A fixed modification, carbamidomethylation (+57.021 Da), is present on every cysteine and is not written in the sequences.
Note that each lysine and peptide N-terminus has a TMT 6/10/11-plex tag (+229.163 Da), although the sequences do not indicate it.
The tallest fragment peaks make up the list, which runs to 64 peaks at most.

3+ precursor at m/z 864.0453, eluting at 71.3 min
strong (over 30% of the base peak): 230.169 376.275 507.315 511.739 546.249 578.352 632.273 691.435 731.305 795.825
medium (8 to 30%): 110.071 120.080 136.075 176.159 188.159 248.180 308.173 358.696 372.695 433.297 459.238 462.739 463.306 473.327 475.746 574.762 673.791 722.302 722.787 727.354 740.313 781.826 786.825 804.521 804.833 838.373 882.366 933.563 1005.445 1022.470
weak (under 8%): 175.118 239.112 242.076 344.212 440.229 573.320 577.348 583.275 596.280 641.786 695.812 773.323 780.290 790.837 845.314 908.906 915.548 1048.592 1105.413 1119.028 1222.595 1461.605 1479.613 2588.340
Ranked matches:
#1 NDREYDS[Phospho]GDT[Phospho]DEIIAMK (99%)
Mods: phosphorylation on S7 and phosphorylation on T10
Calculated mass: 2589.1113 Da
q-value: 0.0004
Taxon: Homo sapiens
Measured neutral mass: 2589.114 Da
Peak assignments: 376.275 y1 +K, 507.315 y2 +M, 578.352 y3 +A, 691.435 y4 +I, 804.521 y5 +I, 933.563 y6 +E, 1048.592 y7 +D, 344.212 b1 +N, 459.238 b2 +D, 308.173 b3++ +R, 372.695 b4++ +E, 1022.470 b6 +YD, 511.739 b6++, 915.548 y6-H2O, 727.354 b4-NH3, 1005.445 b6-NH3, 546.249 b7-H3PO4++, 574.762 b8-H3PO4++, 632.273 b9-H3PO4++, 722.787 b10-H3PO4++, 780.290 b11-H3PO4++, 136.075 Y immonium, 230.169 tag ion

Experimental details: The sample material stems from Homo sapiens. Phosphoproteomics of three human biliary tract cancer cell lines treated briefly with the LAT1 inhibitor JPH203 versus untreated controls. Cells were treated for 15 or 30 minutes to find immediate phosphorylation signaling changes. The proteins underwent trypsin digestion. Instrument of acquisition: Q Exactive.